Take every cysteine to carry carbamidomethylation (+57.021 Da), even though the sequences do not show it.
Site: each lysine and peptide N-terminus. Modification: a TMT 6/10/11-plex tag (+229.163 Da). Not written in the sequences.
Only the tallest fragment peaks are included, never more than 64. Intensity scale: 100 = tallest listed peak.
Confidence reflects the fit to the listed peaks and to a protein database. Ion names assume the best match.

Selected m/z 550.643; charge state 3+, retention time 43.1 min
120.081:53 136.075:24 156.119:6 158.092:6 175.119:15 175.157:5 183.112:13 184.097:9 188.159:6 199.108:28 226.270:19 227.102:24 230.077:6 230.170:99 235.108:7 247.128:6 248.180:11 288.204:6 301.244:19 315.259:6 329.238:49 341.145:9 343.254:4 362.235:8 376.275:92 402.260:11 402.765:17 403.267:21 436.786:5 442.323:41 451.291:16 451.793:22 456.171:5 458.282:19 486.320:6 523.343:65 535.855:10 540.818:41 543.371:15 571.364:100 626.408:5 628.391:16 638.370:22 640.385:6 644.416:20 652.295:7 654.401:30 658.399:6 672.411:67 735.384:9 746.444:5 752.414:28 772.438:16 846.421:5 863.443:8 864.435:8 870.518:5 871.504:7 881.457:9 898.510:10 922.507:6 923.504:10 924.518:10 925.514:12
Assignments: y1 = 376.275, y2 = 523.343, y3 = 638.370, y4 = 752.414, y5 = 881.457, b1 = 329.238, b2 = 442.323, b3 = 571.364, b4 = 672.411, b6 = 898.510, y4-17 = 735.384, y5-18 = 863.443, y5-17 = 864.435, b4-18 = 654.401, a1 = 301.244, a3 = 543.371, a4 = 644.416, a6 = 870.518, int. TP = 199.108, int. PE = 227.102, int. ND = 230.077, int. PEN = 341.145, int. PEND = 456.171, imm F = 120.081, whole tag = 230.170
Best hit: VIETPENDFK
Confidence: confident, 99%
PTMs: only the fixed ones | Theoretical neutral mass: 1648.9078 Da | Explained intensity: 66% | Protein match: Nuclear speckle splicing regulatory protein 1 (NSRP1, Q9H0G5) | Precursor neutral mass: 1648.907 Da | Residues whose order the peaks leave open: none

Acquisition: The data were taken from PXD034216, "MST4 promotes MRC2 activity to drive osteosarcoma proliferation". This one is from Homo sapiens. The sample: strain: SaOS-2; material: osteosarcoma cells; tmt mix: MST4 overexpression and empty vector control, three replicates each. Protein cleavage by trypsin. The peptide ions were fragmented by HCD; the mass spectrometer was Orbitrap Fusion.